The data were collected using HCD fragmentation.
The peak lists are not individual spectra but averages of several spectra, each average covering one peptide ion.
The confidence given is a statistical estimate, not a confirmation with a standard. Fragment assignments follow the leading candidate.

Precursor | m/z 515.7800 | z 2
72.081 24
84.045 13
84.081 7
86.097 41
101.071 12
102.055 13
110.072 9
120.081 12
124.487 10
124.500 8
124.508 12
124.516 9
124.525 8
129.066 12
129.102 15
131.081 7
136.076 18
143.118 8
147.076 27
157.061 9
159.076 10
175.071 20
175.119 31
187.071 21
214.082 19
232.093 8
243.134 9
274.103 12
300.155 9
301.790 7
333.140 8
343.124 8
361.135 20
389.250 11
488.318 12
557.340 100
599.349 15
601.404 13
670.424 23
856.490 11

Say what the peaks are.
mz,ion
84.05,Imm-E-18
86.10,Imm-L/I
102.06,Imm-E
147.08,a2
157.06,b2-18
159.08,internal-GE-28
175.07,b2
175.12,y1
187.07,internal-GE
214.08,b3-18
232.09,b3
243.13,internal-EL
274.10,internal-SGE
300.16,internal-GEL
333.14,a4
343.12,b4-18
361.14,b4
557.34,y5
670.42,y6
856.49,y8

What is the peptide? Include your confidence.
SSGELPTALR (confidence 99%)